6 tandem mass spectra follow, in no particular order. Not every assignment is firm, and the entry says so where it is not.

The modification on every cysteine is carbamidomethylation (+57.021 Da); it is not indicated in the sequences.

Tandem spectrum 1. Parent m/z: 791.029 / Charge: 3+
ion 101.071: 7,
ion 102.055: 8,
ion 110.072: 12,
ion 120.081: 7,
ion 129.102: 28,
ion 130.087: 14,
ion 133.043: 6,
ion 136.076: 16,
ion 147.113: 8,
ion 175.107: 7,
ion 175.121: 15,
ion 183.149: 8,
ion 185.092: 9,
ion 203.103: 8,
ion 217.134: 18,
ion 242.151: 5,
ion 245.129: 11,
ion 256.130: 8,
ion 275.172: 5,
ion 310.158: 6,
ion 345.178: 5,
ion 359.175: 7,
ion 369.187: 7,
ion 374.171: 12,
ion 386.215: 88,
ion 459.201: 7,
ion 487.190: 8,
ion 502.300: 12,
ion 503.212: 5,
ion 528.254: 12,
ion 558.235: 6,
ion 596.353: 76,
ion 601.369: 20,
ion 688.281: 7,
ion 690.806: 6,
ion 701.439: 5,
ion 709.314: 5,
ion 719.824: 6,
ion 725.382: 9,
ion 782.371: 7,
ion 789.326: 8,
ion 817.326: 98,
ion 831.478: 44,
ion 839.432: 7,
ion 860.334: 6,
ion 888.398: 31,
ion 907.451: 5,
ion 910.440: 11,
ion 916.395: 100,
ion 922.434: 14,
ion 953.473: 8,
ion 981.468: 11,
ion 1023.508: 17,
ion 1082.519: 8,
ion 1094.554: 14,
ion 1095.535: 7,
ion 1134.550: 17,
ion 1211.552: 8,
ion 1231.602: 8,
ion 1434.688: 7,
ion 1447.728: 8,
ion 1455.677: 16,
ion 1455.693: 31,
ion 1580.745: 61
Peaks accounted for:
- 916.395: b_9
- 817.326: b_8
- 386.215: y_3
- 596.353: y_5
- 888.398: a_9
- 1455.693: y_12
- 217.134: internal PF-CO
- 175.121: y_1
- 922.434: y_15 2+
- 374.171: internal PFE
- 528.254: b_6
- 245.129: internal PF
- 725.382: y_6
- 953.473: y_8
- 102.055: imm(E)
- 789.326: a_8
- 1082.519: y_9
- 1211.552: y_10
- 839.432: y_7
- 688.281: b_7
- 369.187: y_3-NH3
- 120.081: imm(F)
- 719.824: y_12-NH3 2+
- 133.043: imm(C(cam))
- 503.212: internal PFEE
Peptide candidates: {"ARN[Deamidated]GGACEVPFEENNEPIPNR": "probable"}

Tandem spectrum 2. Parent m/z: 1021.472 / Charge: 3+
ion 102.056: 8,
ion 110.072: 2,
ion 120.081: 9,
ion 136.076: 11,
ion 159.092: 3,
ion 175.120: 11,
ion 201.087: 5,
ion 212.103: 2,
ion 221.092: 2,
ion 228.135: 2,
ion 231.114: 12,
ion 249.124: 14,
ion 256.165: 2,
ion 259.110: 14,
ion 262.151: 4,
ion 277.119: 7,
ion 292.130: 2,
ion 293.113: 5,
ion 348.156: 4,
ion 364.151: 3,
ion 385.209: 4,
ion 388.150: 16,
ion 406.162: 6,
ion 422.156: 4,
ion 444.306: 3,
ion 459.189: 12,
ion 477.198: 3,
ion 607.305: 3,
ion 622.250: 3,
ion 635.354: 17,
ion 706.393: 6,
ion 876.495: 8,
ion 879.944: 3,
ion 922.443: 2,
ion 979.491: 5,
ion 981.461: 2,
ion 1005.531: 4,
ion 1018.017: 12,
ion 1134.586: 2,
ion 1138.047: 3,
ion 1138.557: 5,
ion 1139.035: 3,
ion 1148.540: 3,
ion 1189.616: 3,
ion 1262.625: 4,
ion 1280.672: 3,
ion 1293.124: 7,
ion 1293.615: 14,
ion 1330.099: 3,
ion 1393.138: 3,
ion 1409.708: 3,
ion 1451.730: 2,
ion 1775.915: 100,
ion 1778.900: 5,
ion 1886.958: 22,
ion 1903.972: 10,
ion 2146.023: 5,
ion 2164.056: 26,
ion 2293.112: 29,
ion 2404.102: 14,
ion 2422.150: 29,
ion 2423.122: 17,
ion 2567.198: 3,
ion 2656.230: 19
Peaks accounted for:
- 1775.915: y_14
- 2422.150: y_19
- 2293.112: y_18
- 2164.056: y_17
- 1886.958: y_15-NH3
- 2656.230: y_21
- 388.150: b_3-H2O
- 1293.615: y_20 2+ 13C
- 2404.102: y_19-H2O
- 259.110: b_2-H2O
- 249.124: a_2
- 459.189: b_4-H2O
- 1018.017: y_16 2+
- 175.120: y_1
- 136.076: imm(Y)
- 1903.972: y_15
- 120.081: imm(F)
- 102.056: a_1
- 277.119: b_2
- 1293.124: y_20 2+
- 406.162: b_3
- 293.113: internal YE
- 201.087: internal EA
- 1138.557: y_18-NH3 2+
- 2146.023: y_17-H2O
- 422.156: internal YEE
- 348.156: internal FEA
- 622.250: b_5-H2O
- 444.306: y_3
- 1138.047: y_18-H2O 2+
- 364.151: internal EAY
- 879.944: y_14-NH3 2+
- 477.198: b_4
- 2567.198: y_20-H2O
- 1393.138: y_22 2+
- 1189.616: y_9-NH3
- 1451.730: y_11
- 212.103: internal PN
- 228.135: internal NL
Peptide candidates: {"EFEAYEEEMQPNLNMYEEVIELRR isolated at M+1": "secure"}

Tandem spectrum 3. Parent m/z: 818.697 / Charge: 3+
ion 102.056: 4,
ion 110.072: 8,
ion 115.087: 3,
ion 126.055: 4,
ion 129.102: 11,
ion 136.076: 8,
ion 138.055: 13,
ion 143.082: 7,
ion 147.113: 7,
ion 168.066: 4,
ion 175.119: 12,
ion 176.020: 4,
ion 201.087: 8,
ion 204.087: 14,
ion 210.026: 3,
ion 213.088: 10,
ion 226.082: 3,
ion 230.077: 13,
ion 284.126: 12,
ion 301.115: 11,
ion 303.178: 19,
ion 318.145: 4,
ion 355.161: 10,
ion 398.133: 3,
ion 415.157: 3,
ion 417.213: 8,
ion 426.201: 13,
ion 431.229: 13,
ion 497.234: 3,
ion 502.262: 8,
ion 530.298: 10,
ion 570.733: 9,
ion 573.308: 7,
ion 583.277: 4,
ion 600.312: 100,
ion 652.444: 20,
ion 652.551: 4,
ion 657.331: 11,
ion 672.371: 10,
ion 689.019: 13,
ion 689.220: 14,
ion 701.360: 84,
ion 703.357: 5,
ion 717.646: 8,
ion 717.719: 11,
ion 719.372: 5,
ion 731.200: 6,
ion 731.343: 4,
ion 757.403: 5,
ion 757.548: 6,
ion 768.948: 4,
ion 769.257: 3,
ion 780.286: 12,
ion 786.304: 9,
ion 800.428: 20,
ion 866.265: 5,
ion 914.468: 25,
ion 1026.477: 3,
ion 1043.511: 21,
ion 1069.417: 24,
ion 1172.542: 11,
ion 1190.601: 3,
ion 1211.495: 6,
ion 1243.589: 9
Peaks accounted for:
- 600.312: y_5
- 701.360: y_6
- 914.468: y_8
- 1069.417: b_12
- 1043.511: y_9
- 800.428: y_7
- 303.178: y_2
- 230.077: b_2
- 426.201: internal PAEQ
- 284.126: internal APD
- 175.119: y_1
- 301.115: b_3
- 213.088: internal PD
- 355.161: internal AAPD
- 786.304: b_9
- 1243.589: y_11
- 201.087: internal AE
- 143.082: internal AA
- 1211.495: b_14
- 102.056: imm(E)
- 1026.477: y_9-NH3
- 398.133: b_4-NH3
- 497.234: internal PDAAAA
- 115.087: internal AA-CO
- 415.157: b_4
Peptide candidates: {"NDANN[Deamidated]GGAAPDAAAAEENVTPAEQR": "probable"}

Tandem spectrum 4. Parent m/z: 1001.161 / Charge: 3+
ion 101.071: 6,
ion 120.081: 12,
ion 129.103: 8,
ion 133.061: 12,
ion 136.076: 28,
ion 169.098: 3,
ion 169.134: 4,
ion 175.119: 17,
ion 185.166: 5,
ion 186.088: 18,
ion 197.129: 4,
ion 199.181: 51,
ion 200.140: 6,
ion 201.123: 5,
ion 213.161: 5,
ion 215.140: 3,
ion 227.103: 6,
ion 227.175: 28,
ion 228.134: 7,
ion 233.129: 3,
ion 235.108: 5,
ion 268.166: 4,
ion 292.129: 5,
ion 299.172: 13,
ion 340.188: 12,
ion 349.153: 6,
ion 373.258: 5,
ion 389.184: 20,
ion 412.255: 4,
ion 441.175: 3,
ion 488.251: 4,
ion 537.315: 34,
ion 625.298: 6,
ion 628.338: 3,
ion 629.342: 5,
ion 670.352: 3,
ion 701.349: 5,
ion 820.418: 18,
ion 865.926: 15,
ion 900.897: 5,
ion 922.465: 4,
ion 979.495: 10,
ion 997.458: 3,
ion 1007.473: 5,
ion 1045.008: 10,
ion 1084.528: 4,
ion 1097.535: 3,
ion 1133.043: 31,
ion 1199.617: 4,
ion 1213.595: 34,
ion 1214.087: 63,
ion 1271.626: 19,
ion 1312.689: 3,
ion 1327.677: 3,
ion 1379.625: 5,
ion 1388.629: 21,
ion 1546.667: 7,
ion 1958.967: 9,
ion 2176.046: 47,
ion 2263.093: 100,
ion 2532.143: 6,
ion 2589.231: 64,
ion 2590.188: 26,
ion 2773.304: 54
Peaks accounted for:
- 2263.093: y_19
- 2589.231: y_21
- 1214.087: y_20 2+ 13C
- 199.181: a_2
- 2176.046: y_18
- 1213.595: y_20 2+
- 136.076: imm(Y)
- 227.175: b_2
- 186.088: internal GQ
- 175.119: y_1
- 865.926: y_14 2+
- 299.172: internal IGQ
- 1045.008: y_17 2+
- 979.495: y_16 2+
- 228.134: internal NL
- 349.153: internal GQY
- 200.140: internal NL-CO
- 101.071: imm(Q)
- 373.258: y_3
- 292.129: internal QY
- 201.123: internal LS
- 701.349: y_11 2+
- 412.255: b_4
- 922.465: y_15 2+
Peptide candidates: {"LIGQYYSSMNLSLEEQERELEDVVR isolated at M+1": "secure"}

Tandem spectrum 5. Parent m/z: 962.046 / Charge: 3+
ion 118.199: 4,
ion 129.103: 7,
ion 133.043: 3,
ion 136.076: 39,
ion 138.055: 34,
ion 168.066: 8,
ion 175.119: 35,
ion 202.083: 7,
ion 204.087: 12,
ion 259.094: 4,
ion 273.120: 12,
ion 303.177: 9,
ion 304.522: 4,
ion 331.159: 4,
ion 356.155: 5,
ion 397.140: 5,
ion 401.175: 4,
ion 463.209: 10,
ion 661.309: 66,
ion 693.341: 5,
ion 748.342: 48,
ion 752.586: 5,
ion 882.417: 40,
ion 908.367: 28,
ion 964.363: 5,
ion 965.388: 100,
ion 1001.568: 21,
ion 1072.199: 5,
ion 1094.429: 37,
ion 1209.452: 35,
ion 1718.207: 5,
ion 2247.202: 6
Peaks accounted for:
- 965.388: y_9
- 661.309: y_6
- 748.342: y_7
- 136.076: imm(Y)
- 1094.429: y_10
- 1209.452: y_11
- 175.119: y_1
- 908.367: y_8
- 273.120: b_3
- 463.209: y_4
- 303.177: y_3
- 202.083: b_2
- 964.363: b_10
- 259.094: internal EE
- 401.175: b_5
- 331.159: y_6 2+
- 133.043: imm(C(cam))
Peptide candidates: {"NSAGAAM[Oxidation]GQCIEESSYDEGCSPTCGAR isolated at M+3": "secure"}

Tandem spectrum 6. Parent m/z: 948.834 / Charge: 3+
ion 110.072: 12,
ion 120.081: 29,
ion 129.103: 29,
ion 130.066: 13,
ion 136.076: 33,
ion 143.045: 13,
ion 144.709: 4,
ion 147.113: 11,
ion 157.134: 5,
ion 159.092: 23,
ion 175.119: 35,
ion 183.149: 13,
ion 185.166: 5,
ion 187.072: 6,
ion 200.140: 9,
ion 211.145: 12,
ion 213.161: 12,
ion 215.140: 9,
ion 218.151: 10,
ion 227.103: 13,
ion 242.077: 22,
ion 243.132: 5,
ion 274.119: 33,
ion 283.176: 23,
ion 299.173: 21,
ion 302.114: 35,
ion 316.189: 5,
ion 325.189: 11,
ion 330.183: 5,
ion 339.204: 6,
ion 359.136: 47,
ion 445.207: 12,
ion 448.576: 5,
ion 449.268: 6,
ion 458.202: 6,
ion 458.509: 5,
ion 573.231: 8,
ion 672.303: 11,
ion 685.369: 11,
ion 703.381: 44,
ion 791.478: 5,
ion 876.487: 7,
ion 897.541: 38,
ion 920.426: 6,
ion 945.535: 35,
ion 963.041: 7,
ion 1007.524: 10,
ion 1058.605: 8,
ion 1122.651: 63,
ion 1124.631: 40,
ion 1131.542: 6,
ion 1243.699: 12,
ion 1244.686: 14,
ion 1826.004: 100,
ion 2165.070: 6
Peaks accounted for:
- 1826.004: y_17
- 359.136: b_3
- 897.541: y_8
- 302.114: b_2
- 274.119: a_2
- 136.076: imm(Y)
- 120.081: imm(F)
- 129.103: y_1-H2O
- 283.176: internal PGK
- 159.092: imm(W)
- 227.103: internal PE
- 183.149: internal LP-CO
- 1243.699: y_23 2+
- 211.145: internal LP
- 672.303: b_6
- 147.113: y_1
- 218.151: y_2
- 200.140: y_2-H2O
- 573.231: b_5
- 963.041: y_18 2+
- 187.072: internal N[Deamidated]A
- 458.202: b_4
- 920.426: b_8
- 449.268: y_8 2+
- 339.204: internal PIQ
Peptide candidates: {"DWGVDVFTVPGKGYSLPEPIQLLN[Deamidated]AK": "favoured", "DWGVDVFTVPGKGYSLPEPIQ[Deamidated]LLNAK": "outside chance"}
The fragments leave the site open.

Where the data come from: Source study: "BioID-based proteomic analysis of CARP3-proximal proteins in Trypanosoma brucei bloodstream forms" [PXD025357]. The sample derives from Trypanosoma brucei. Proteins were cut into peptides with trypsin. Instrument for these spectra: Q Exactive. Where isotope peaks gave a fragment's charge, it was converted to its singly charged m/z.